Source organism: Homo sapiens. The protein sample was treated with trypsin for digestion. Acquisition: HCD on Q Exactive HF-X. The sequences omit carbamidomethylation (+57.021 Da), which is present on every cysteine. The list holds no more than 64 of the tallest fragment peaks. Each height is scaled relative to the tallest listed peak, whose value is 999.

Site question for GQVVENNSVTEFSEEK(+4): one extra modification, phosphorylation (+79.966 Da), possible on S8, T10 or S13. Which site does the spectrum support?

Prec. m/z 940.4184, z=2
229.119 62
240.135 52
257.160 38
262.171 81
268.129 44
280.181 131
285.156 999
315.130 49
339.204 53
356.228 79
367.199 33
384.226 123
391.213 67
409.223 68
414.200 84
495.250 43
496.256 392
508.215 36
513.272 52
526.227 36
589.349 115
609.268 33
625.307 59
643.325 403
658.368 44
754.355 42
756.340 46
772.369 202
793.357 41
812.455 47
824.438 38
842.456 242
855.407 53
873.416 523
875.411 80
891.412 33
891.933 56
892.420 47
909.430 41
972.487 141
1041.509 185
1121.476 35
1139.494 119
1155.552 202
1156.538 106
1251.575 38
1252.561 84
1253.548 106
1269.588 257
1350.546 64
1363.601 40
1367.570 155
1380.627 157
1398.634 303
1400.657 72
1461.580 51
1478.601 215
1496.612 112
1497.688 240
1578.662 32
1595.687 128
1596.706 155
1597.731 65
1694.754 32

The site is S8, that is, GQVVENNS(ph)VTEFSEEK(+4). y7 at 873.416 and y8 at 972.487 will fit S8 but will not fit T10. When tested against y4 at 496.256, y5 at 643.325 and y7 at 873.416, the placement at S8 holds and the placement at S13 does not.

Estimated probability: 99%
Fragment ions: 280.18 y2; 409.22 y3; 496.26 y4; 643.33 y5; 772.37 y6; 873.42 y7; 972.49 y8; 1139.49 y9; 1367.57 y11; 1496.61 y12; 1595.69 y13; 1694.75 y14; 285.16 b3; 384.23 b4; 513.27 b5; 262.17 y2-18; 391.21 y3-18; 754.36 y6-18; 855.41 y7-18; 1041.51 y9-98; 1121.48 y9-18; 1155.55 y10-98; 1269.59 y11-98; 1350.55 y11-17; 1398.63 y12-98; 1478.60 y12-18; 1578.66 y13-17; 268.13 b3-17; 367.20 b4-17; 257.16 a3; 356.23 a4; 229.12 VE internal